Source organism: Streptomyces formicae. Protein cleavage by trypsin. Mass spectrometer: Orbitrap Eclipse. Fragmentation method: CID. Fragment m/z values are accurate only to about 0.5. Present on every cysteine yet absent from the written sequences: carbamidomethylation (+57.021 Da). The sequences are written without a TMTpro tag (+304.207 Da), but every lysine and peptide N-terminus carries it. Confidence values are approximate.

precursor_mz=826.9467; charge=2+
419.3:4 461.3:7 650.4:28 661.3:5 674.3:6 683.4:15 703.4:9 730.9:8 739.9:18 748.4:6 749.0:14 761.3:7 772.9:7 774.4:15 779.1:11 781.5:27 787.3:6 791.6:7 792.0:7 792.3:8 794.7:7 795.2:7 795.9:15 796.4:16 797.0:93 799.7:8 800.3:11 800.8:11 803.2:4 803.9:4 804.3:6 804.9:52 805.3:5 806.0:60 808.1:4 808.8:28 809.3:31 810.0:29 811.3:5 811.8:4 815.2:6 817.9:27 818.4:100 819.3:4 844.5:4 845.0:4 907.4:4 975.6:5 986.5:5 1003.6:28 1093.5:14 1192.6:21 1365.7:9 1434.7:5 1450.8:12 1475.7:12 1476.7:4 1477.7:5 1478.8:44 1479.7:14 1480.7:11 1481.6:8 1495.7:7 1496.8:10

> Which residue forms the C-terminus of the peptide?
R, arginine.

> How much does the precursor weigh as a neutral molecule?
1651.879 Da, where the mass equals 2 times (m/z − 1.00728).

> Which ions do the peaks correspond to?
461.3 (b1), 650.4 (y5), 683.4 (b8(2+)), 739.9 (b9(2+)), 761.3 (y6-H2O), 818.4 (p-H2O(2+)), 907.4 (y7), 975.6 (a5), 986.5 (b5-NH3), 1003.6 (b5), 1093.5 (y8), 1192.6 (y9), 1365.7 (b8), 1450.8 (a9), 1478.8 (b9), 1479.7 (b9 13C)

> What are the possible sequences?
RVWQECTTLR (almost certain, 99%)